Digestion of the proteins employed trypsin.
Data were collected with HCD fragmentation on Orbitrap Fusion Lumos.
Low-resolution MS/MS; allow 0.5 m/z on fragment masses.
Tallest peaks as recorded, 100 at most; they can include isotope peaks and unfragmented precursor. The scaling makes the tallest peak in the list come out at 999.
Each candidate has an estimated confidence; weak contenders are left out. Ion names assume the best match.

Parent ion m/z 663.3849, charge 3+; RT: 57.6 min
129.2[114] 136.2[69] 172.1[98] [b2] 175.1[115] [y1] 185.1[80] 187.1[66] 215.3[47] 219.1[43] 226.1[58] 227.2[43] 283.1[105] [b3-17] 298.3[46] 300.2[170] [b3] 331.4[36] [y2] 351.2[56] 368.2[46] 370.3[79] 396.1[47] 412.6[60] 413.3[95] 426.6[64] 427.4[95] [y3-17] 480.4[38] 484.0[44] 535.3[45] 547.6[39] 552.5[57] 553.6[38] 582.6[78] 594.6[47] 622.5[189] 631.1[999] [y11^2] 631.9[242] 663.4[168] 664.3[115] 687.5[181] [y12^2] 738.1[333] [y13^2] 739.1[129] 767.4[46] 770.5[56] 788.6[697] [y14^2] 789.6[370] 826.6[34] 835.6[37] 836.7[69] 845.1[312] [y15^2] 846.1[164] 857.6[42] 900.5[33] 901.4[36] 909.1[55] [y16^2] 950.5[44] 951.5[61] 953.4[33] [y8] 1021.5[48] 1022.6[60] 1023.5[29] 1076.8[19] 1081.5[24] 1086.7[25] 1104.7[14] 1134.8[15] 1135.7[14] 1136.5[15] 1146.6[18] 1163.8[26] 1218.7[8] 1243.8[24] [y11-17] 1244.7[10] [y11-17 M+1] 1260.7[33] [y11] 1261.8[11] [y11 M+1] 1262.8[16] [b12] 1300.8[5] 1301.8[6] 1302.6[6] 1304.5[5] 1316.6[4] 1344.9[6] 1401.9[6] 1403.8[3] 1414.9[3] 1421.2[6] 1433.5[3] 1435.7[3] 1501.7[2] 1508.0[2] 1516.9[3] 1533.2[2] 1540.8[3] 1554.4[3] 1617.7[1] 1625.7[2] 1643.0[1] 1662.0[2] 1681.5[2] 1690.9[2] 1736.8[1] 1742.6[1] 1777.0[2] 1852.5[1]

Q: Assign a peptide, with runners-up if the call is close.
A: GNQLTTLPPLQVPGQLRR
Estimated probability: 0.99

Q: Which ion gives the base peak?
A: The peak at m/z 631.1 is the ion y11^2, which here means the last 11 residues (PPLQVPGQLRR), charge 2+.

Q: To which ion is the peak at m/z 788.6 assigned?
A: m/z 788.6 = y14^2; the last 14 residues (TTLPPLQVPGQLRR), charge 2+.

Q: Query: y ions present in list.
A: y1, y2, y8, y11, y12, y13, y14, y15 and y16.

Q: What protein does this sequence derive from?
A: Chondroadherin-like protein (Chadl, E9Q7T7), residues 286 to 303.